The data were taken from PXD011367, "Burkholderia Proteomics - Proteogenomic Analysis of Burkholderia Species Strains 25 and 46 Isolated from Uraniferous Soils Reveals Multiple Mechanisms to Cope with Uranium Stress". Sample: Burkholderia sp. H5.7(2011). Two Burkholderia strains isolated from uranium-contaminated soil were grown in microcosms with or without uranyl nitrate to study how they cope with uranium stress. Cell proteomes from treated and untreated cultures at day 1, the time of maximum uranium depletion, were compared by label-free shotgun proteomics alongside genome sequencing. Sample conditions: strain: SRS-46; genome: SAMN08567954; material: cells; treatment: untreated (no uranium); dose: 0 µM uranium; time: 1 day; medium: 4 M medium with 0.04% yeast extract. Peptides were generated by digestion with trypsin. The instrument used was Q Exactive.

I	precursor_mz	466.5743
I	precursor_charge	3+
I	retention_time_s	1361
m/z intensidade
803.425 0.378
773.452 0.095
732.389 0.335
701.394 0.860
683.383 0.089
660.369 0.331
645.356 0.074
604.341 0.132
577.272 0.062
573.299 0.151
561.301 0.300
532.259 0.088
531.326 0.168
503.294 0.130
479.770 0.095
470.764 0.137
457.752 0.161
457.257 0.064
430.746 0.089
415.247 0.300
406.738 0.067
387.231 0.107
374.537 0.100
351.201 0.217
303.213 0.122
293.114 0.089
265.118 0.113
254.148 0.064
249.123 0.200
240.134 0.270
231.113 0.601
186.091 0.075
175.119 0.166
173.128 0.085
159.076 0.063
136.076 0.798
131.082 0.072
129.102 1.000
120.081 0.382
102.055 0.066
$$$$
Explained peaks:
129.10: y1-H2O
701.39: y6
136.08: Y immonium
120.08: F immonium
415.25: y7++
561.30: y9++
351.20: y6++
249.12: a2
470.76: y8-H2O++
604.34: y5
503.29: y4
303.21: y2
265.12: int(YE-CO)
374.54: y9+++
479.77: y8++
293.11: int(YE)
683.38: y6-H2O
406.74: y7-NH3++
102.06: a1
Putative IDs:
1. EFYEKPTAERK	99%
Modified residues: none; Molecular formula: C63H96N16O20; Theoretical neutral mass: 1396.6987 Da; Explained intensity: 60%; Backbone bonds with an ion: 7 of 10; Source protein: Small ribosomal subunit protein bS21 (rpsU, A0A103AN37)